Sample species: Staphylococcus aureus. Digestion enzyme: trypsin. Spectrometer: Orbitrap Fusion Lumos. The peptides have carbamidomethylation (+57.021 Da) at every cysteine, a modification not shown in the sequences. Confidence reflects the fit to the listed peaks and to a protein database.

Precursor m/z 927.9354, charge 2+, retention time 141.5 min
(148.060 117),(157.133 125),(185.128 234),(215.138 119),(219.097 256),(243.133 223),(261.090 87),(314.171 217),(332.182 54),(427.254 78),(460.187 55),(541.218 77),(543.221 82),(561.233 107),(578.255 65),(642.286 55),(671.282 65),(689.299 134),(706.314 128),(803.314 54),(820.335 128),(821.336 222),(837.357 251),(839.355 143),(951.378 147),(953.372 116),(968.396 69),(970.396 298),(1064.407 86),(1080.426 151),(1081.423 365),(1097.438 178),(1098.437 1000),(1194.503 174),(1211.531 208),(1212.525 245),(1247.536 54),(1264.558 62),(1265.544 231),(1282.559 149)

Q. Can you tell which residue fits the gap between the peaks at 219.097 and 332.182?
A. The residue matching the gap of 113.085 is leucine or isoleucine (L/I), residue mass 113.084.

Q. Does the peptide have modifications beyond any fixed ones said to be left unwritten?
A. No modification to report.

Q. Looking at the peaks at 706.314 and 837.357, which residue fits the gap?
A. Taking the difference yields 131.043, in agreement with methionine (M), residue mass 131.040.

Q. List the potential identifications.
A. QNSFTQMMEIALEIAE 99%

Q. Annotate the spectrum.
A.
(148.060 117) y1,(157.133 125) ?,(185.128 234) ?,(215.138 119) ?,(219.097 256) y2,(243.133 223) ?,(261.090 87) ?,(314.171 217) y3-18,(332.182 54) y3,(427.254 78) internal-EIAL,(460.187 55) b4-17,(541.218 77) ?,(543.221 82) ?,(561.233 107) b5-17,(578.255 65) b5,(642.286 55) ?,(671.282 65) ?,(689.299 134) ?,(706.314 128) b6,(803.314 54) ?,(820.335 128) b7-17,(821.336 222) ?,(837.357 251) b7,(839.355 143) ?,(951.378 147) b8-17,(953.372 116) ?,(968.396 69) b8,(970.396 298) ?,(1064.407 86) ?,(1080.426 151) ?,(1081.423 365) ?,(1097.438 178) b9,(1098.437 1000) ?,(1194.503 174) ?,(1211.531 208) ?,(1212.525 245) ?,(1247.536 54) ?,(1264.558 62) ?,(1265.544 231) ?,(1282.559 149) ?

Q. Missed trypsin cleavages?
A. Missed sites: 0.

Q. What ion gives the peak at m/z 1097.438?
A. The m/z 1097.438 peak is b9, meaning the first 9 residues (QNSFTQMME), charge 1+.

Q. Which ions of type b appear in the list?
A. b5, b6, b7, b8 and b9.

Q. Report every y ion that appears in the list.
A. y1, y2 and y3.